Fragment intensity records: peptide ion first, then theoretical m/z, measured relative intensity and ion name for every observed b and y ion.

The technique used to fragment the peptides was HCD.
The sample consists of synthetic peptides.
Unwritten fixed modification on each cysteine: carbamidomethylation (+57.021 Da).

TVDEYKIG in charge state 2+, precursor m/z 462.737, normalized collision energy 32
189.123,11 <y2>
201.123,90 <b2>
316.150,17 <b3>
317.218,71 <y3>
412.213,2 <y7^2+>
480.282,37 <y4>
609.324,12 <y5>
724.351,100 <y6>
823.420,5 <y7>

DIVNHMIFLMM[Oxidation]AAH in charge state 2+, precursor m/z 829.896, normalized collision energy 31
156.077,100 <y1>
227.114,23 <y2>
229.118,22 <b2>
298.151,13 <y3>
328.187,8 <b3>
442.230,4 <b4>
445.186,8 <y4>
542.286,4 <b9^2+>
576.227,9 <y5>
579.289,22 <b5>
609.285,9 <y10^2+>
666.307,10 <y11^2+>
681.324,4 <b11^2+>
689.311,8 <y6>
710.329,24 <b6>
715.841,8 <y12^2+>
772.383,12 <y13^2+>
823.413,21 <b7>
836.379,17 <y7>
949.463,15 <y8>
970.482,17 <b8>
1080.504,14 <y9>
1083.566,19 <b9>
1214.606,9 <b10>
1217.563,5 <y10>
1331.606,4 <y11>
1432.679,4 <b12>
1503.716,9 <b13>

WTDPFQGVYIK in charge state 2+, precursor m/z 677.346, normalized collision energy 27
147.113,13 <y1>
260.197,7 <y2>
288.134,23 <b2>
403.161,15 <b3>
423.260,18 <y3>
427.742,2 <y7^2+>
476.269,32 <y8^2+>
522.329,3 <y4>
533.782,15 <y9^2+>
579.350,28 <y5>
584.306,2 <y10^2+>
647.282,4 <b5>
707.409,12 <y6>
775.341,2 <b6>
854.477,11 <y7>
931.431,5 <b8>
951.530,100 <y8>
1066.557,77 <y9>
1094.494,2 <b9>
1167.604,32 <y10>
1207.578,2 <b10>

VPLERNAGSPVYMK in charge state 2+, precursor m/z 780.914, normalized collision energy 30
147.113,60 <y1>
197.128,9 <b2>
278.153,71 <y2>
441.217,71 <y3>
462.749,11 <b9^2+>
511.275,52 <b10^2+>
560.809,68 <b11^2+>
561.790,12 <y10^2+>
637.338,45 <y5>
642.341,50 <b12^2+>
707.861,11 <b13^2+>
731.380,93 <y13^2+>
924.490,68 <b9>
1120.611,100 <b11>
1283.674,72 <b12>
1414.715,35 <b13>

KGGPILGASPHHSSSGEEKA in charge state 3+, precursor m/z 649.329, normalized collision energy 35
186.124,15 <b2>
218.150,81 <y2>
243.145,12 <b3>
347.193,35 <y3>
453.282,23 <b5>
466.209,46 <y9^2+>
508.288,27 <b11^2+>
533.257,8 <y5>
534.739,8 <y10^2+>
566.366,31 <b6>
576.817,27 <b12^2+>
583.265,19 <y11^2+>
620.333,35 <b13^2+>
623.388,8 <b7>
626.781,8 <y12^2+>
663.849,8 <b14^2+>
690.811,38 <y14^2+>
694.425,15 <b8>
707.321,23 <y7>
735.876,19 <b16^2+>
747.353,31 <y15^2+>
781.457,35 <b9>
794.353,46 <y8>
800.397,100 <b17^2+>
852.421,12 <y17^2+>
864.919,100 <b18^2+>
878.509,4 <b10>
880.932,12 <y18^2+>
909.442,27 <y19^2+>
931.412,35 <y9>
1015.568,50 <b11>
1068.470,8 <y10>
1152.627,4 <b12>
1165.523,12 <y11>

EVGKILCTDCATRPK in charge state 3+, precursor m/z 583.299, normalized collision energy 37
147.113,10 <y1>
229.118,10 <b2>
244.166,25 <y2>
286.679,4 <y5^2+>
366.695,18 <y6^2+>
400.267,15 <y3>
414.235,3 <b4>
424.208,4 <y7^2+>
474.732,5 <y8^2+>
501.314,63 <y4>
527.319,6 <b5>
554.747,18 <y9^2+>
572.352,74 <y5>
611.289,11 <y10^2+>
640.403,4 <b6>
667.831,12 <y11^2+>
731.879,3 <y12^2+>
732.382,100 <y6>
760.390,23 <y13^2+>
800.433,4 <b7>
801.392,3 <b14^2+>
809.924,2 <y14^2+>
847.409,52 <y7>
948.457,43 <y8>
1016.508,3 <b9>
1108.487,32 <y9>
1221.571,23 <y10>
1334.656,7 <y11>

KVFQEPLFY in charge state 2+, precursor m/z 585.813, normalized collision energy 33
182.081,72 <y1>
228.171,3 <b2>
316.674,4 <b5^2+>
329.150,68 <y2>
365.200,5 <b6^2+>
375.239,4 <b3>
442.234,1 <y3>
503.298,5 <b4>
539.286,11 <y4>
632.340,47 <b5>
729.393,10 <b6>
842.477,100 <b7>
989.545,26 <b8>

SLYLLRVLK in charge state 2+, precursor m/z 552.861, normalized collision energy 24
147.113,37 <y1>
201.123,38 <b2>
260.197,11 <y2>
359.265,7 <y3>
364.187,37 <b3>
373.732,8 <b6^2+>
423.266,8 <b7^2+>
452.803,100 <y7^2+>
477.271,11 <b4>
509.345,11 <y8^2+>
515.366,13 <y4>
628.450,43 <y5>
741.535,54 <y6>
746.456,10 <b6>
845.524,31 <b7>
904.598,84 <y7>
958.608,54 <b8>

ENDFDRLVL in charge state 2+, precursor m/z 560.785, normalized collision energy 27
132.102,100 <y1>
231.170,31 <y2>
244.093,31 <b2>
500.355,27 <y4>
615.382,54 <y5>
762.451,65 <y6>
877.478,96 <y7>
890.400,73 <b7>
989.469,62 <b8>
991.521,24 <y8>